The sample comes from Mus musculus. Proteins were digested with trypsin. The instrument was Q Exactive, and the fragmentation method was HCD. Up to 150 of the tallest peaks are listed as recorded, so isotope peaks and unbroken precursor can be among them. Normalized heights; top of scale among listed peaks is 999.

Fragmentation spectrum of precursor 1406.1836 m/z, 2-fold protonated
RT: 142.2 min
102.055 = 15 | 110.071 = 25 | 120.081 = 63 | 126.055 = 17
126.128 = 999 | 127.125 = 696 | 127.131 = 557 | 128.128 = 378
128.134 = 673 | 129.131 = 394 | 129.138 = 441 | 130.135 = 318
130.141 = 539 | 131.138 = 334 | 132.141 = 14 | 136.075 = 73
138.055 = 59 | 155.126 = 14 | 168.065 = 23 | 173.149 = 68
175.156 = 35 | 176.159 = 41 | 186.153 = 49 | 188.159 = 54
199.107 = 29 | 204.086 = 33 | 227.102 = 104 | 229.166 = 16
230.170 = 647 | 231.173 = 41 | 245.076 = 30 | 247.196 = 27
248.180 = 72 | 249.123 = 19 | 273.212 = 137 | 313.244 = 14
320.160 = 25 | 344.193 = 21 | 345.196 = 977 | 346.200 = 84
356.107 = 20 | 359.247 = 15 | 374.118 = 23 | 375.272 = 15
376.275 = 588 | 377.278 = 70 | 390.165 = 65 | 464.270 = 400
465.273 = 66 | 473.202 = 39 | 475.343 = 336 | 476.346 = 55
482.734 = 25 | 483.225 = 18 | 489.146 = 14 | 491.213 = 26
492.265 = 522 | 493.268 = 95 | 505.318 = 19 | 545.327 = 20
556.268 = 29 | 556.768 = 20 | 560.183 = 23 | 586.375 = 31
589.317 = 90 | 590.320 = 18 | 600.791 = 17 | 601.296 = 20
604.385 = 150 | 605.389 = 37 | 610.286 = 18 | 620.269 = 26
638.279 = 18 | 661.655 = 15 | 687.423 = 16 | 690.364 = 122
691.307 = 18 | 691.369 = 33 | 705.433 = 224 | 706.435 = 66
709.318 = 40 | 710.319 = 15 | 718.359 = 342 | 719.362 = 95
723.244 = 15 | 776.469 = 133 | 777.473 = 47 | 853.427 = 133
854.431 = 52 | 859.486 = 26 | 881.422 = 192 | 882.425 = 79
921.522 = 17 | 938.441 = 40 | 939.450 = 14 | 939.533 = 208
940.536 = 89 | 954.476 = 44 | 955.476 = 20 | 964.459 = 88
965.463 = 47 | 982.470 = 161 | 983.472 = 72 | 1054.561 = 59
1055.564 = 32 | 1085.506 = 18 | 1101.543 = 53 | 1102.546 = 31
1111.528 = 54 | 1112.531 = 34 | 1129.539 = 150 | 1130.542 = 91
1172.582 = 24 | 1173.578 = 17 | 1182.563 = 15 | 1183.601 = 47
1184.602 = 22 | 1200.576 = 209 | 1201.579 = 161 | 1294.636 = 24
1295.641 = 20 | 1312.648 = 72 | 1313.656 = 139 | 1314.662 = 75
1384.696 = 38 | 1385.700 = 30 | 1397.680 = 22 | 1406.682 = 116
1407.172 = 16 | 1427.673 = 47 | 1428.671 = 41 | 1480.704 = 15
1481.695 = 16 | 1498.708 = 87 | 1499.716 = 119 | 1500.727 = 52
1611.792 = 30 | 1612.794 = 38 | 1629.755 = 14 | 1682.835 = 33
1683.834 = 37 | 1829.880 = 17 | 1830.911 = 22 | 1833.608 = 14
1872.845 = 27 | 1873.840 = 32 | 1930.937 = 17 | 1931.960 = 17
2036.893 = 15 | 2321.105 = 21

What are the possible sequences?
[TMT6plex]-DFPEYTFAIADEEDYATEVK[TMT6plex]
Posterior probability: 0.99

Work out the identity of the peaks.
[(102.055, "immonium E"), (120.081, "immonium F"), (126.128, "tag reporter"), (127.125, "tag reporter"), (127.131, "tag reporter"), (128.128, "tag reporter"), (128.134, "tag reporter"), (129.131, "tag reporter"), (129.138, "tag reporter"), (130.135, "tag reporter"), (130.141, "tag reporter"), (131.138, "tag reporter"), (132.141, "tag reporter 13C"), (136.075, "immonium Y"), (199.107, "int. PE-CO"), (227.102, "int. PE"), (230.170, "whole tag"), (231.173, "whole tag 13C"), (245.076, "int. DE"), (249.123, "int. TF"), (320.160, "int. TFA"), (345.196, "b1+"), (346.200, "b1+ 13C"), (356.107, "int. DEE-H2O"), (359.247, "y1-NH3+"), (374.118, "int. DEE"), (376.275, "y1+"), (377.278, "y1+ 13C"), (390.165, "int. PEY"), (464.270, "a2+"), (465.273, "a2+ 13C"), (475.343, "y2+"), (476.346, "y2+ 13C"), (483.225, "int. YTFA"), (489.146, "int. DEED"), (491.213, "int. PEYT"), (492.265, "b2+"), (493.268, "b2+ 13C"), (586.375, "y3-H2O+"), (589.317, "b3+"), (590.320, "b3+ 13C"), (604.385, "y3+"), (605.389, "y3+ 13C"), (638.279, "int. PEYTF"), (687.423, "y4-H2O+"), (690.364, "a4+"), (691.369, "a4+ 13C"), (705.433, "y4+"), (706.435, "y4+ 13C"), (709.318, "int. PEYTFA"), (710.319, "int. PEYTFA 13C"), (718.359, "b4+"), (719.362, "b4+ 13C"), (776.469, "y5+"), (777.473, "y5+ 13C"), (853.427, "a5+"), (854.431, "a5+ 13C"), (881.422, "b5+"), (882.425, "b5+ 13C"), (921.522, "y6-H2O+"), (939.533, "y6+"), (940.536, "y6+ 13C"), (954.476, "a6+"), (955.476, "a6+ 13C"), (964.459, "b6-H2O+"), (965.463, "b6-H2O+ 13C"), (982.470, "b6+"), (983.472, "b6+ 13C"), (1054.561, "y7+"), (1055.564, "y7+ 13C"), (1101.543, "a7+"), (1102.546, "a7+ 13C"), (1111.528, "b7-H2O+"), (1112.531, "b7-H2O+ 13C"), (1129.539, "b7+"), (1130.542, "b7+ 13C"), (1172.582, "a8+"), (1173.578, "a8+ 13C"), (1182.563, "b8-H2O+"), (1183.601, "y8+"), (1184.602, "y8+ 13C"), (1200.576, "b8+"), (1201.579, "b8+ 13C"), (1294.636, "y9-H2O+"), (1295.641, "y9-H2O+ 13C"), (1312.648, "y9+"), (1313.656, "b9+"), (1314.662, "b9+ 13C"), (1384.696, "b10+"), (1385.700, "b10+ 13C"), (1397.680, "prec-NH3++"), (1427.673, "y10+"), (1428.671, "y10+ 13C"), (1480.704, "y11-H2O+"), (1481.695, "y11-H2O+ 13C"), (1498.708, "y11+"), (1499.716, "b11+"), (1500.727, "b11+ 13C"), (1611.792, "y12+"), (1612.794, "y12+ 13C"), (1682.835, "y13+"), (1683.834, "y13+ 13C"), (1872.845, "b14+"), (1873.840, "b14+ 13C"), (1930.937, "y15+")]

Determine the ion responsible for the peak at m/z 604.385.
Peak m/z 604.385 -> y3+: the last 3 residues (EVK), charge 1+.

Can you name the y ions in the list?
y1, y2, y3, y4, y5, y6, y7, y8, y9, y10, y11, y12, y13 and y15.

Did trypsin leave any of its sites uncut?
Zero.

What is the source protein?
Protein disulfide-isomerase A4 (Pdia4, P08003), residues 437 to 456.